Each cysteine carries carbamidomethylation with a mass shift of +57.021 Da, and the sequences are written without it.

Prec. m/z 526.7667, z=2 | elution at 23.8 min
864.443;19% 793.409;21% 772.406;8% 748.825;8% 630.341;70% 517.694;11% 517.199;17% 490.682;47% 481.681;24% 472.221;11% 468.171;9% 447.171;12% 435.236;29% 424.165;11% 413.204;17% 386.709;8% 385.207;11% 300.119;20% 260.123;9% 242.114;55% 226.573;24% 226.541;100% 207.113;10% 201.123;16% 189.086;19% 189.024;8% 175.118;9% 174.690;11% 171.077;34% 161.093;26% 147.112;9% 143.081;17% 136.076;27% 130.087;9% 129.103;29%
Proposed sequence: STAYPSDIAK
How sure: 0.90
Modified residues: none; Elemental formula: C46H73N11O17; Theoretical neutral mass: 1051.5186 Da; Intensity explained: 50%; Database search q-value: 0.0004; From protein: 2-oxoglutarate dehydrogenase, mitochondrial (FOMPIDRAFT_130544, S8FDL0); Protein positions: 443-452
Explained peaks:
147.112 → y1
630.341 → y6
793.409 → y7
864.443 → y8
189.086 → b2
260.123 → b3
129.103 → y1-H2O
130.087 → y1-NH3
201.123 → y2-NH3
171.077 → b2-H2O
242.114 → b3-H2O
161.093 → a2
300.119 → int(PSD)
413.204 → int(PSDI)
136.076 → immonium Y

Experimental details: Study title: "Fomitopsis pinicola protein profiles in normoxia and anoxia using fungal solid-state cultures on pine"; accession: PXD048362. Sample origin: Fomitopsis pinicola. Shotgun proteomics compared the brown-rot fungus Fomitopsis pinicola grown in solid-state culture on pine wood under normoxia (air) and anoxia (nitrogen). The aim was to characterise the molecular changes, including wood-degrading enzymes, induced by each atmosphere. Digestion was done with trypsin. Data acquired on Orbitrap Exploris 480.